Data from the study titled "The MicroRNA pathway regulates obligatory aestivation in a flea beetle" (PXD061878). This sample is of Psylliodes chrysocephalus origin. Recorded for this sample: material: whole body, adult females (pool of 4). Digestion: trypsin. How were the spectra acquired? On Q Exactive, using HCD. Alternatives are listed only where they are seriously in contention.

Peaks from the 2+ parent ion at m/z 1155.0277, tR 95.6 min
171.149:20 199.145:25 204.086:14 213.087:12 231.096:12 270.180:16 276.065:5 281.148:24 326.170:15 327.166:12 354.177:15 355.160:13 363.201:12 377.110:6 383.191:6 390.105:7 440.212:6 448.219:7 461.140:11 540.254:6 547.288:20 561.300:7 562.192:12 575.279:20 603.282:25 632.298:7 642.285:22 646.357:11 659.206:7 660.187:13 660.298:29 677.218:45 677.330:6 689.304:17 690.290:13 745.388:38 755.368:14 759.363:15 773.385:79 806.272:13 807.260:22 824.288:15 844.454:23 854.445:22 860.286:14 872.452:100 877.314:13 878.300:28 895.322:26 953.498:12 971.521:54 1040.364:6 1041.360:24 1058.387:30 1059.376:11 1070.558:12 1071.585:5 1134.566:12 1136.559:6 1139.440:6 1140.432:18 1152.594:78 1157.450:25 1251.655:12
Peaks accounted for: [(270.18, "internal GIV"), (281.15, "y2"), (326.17, "internal PDL"), (377.11, "b3"), (383.19, "internal PDLG"), (390.11, "internal C(cam)DN"), (440.21, "internal PDLGG"), (461.14, "internal C(cam)DNA"), (659.21, "b6-H2O"), (660.19, "b6-NH3"), (677.22, "b6"), (806.27, "b7-H2O"), (807.26, "b7-NH3"), (824.29, "b7"), (877.31, "b8-H2O"), (878.30, "b8-NH3"), (895.32, "b8"), (1040.36, "b9-H2O"), (1041.36, "b9-NH3"), (1058.39, "b9"), (1134.57, "y11-H2O"), (1139.44, "b10-H2O"), (1140.43, "b10-NH3"), (1152.59, "y11"), (1157.45, "b10"), (1251.66, "y12")]
First choice: DTC(cam)DNAFAYVPDLGGYGIVVY (fairly confident)
Modified residues: carbamidomethylation on C3
Elemental formula: C105H149N23O34S
Theoretical neutral mass: 2308.0358 Da
Precursor mass error: +2.2 ppm
Explained intensity: 40%
Bonds covered: 7 of 20
Source protein: Yellow-c (PSYICH_LOCUS15065, A0A9P0D719)
Observed mass: 2308.041 Da
Peptide ends: one end was not made by the enzyme
Order taken from the database: D1-C3, D4-A6, P11-V19, V20-Y21